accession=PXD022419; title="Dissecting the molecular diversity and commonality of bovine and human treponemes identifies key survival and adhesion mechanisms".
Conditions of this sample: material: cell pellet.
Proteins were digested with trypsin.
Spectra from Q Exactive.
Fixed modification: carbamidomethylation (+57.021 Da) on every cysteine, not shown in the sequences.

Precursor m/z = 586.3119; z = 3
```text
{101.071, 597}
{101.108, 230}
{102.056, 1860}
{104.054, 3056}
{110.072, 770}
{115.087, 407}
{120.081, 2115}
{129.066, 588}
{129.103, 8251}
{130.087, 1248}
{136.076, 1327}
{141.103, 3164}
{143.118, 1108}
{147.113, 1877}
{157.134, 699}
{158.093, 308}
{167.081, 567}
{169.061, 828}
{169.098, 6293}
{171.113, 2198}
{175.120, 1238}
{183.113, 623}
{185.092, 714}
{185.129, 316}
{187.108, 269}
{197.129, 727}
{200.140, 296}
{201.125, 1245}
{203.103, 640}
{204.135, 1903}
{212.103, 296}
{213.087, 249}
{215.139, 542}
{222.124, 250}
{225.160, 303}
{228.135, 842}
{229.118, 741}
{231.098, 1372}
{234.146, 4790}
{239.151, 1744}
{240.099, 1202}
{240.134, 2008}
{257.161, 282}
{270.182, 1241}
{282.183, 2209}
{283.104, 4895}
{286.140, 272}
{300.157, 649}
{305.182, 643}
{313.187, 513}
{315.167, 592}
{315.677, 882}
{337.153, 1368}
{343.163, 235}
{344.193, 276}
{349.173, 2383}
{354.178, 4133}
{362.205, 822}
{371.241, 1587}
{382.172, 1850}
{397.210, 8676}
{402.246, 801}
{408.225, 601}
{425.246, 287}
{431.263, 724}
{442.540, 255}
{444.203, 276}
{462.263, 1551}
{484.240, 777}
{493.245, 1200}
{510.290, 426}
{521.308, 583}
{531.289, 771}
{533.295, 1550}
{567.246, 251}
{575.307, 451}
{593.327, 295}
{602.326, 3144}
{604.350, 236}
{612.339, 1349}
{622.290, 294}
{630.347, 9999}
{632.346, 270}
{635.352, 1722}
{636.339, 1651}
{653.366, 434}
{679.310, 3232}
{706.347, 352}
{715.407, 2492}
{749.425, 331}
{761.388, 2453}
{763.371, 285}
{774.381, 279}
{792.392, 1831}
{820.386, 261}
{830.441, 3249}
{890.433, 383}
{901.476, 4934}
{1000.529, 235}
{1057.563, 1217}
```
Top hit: QKPALDLTEMPALDSK
Estimated confidence: almost certain, 99%
Formula: C76H129N19O26S | Calculated mass: 1755.9077 Da | Error: +3.5 ppm | Explained intensity: 48% | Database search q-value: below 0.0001 | Source protein: Uncharacterized protein (FUT82_05430, A0A0B7GX56) | Protein positions: 238-253
Annotated peaks: 101.071 a1, 101.108 immonium K, 102.056 immonium E, 104.054 immonium M, 129.103 y1-H2O, 130.087 y1-NH3, 147.113 y1, 169.098 b3-NH3²⁺, 234.146 y2, 239.151 b2-H2O, 240.134 b2-NH3, 257.161 b2, 282.183 PAL internal, 300.157 ALD internal, 315.677 y6²⁺, 349.173 y3, 397.210 PALD internal, 408.225 b4-NH3, 484.240 PALDS internal, 510.290 PALDL internal, 521.308 b5-NH3, 533.295 y5, 612.339 y6-H2O, 630.347 y6, 635.352 b6-H2O, 636.339 b6-NH3, 653.366 b6, 749.425 b7-NH3, 761.388 y7, 890.433 y8
Probably mixed in: LGVADIAEQVR/2 at m/z 585.83, with 171.113 b2, 175.120 y1, 270.182 b3, 402.246 y3, 531.289 y4, 602.326 y5, 715.407 y6, 830.441 y7, 901.476 y8, 1057.563 y10